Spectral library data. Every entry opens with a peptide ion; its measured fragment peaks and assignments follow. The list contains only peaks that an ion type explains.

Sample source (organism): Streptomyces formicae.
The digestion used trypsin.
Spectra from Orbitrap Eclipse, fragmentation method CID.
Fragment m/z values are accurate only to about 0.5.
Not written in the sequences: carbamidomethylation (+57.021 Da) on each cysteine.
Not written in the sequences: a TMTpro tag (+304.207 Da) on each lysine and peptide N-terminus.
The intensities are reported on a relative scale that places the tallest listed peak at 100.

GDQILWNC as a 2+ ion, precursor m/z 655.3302
276.02   5 y2-NH3
293.08   36 y2
462.17   13 y3-NH3
479.16   43 y3
480.20   3 y3 13C
575.33   11 y4-NH3
592.26   20 y4
605.30   3 b3
646.34   16 parent-H2O^2
705.39   3 y5
718.44   30 b4
831.55   85 b5
832.50   7 b5 13C
1017.62   100 b6
1018.62   9 b6 13C
1131.66   19 b7
1132.65   3 b7 13C
Estimated probability: 0.99

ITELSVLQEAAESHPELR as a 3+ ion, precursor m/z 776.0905
288.21   22 y2
505.27   23 y9^2
514.30   100 y4
648.44   26 b3
651.40   43 y5
659.49   41 b9^2
690.42   26 y12^2
694.92   22 b10^2
738.51   63 y6
761.41   27 b4
830.56   45 b5-H2O
848.52   36 b5
867.42   41 y7
898.04   46 b14-H2O^2
906.97   38 b14^2
938.50   76 y8
947.60   84 b6
1009.58   64 y9
1020.02   51 b16^2
1060.73   60 b7
1138.59   45 y10
1266.59   22 y11
Estimated probability: 0.99

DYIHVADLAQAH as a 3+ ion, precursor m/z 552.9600
417.28   100 b4^2
420.28   12 b1
466.76   56 b5^2
481.26   25 y9^2
502.30   23 b6^2
539.27   19 y5
559.80   17 b7^2
616.32   14 b8^2
619.30   15 y11^2
651.83   17 b9^2
654.28   18 y6
696.44   50 b3
697.40   9 b3 13C
715.88   31 b10^2
725.40   57 y7
726.40   11 y7 13C
751.40   50 b11^2
824.47   27 y8
Estimated probability: 0.99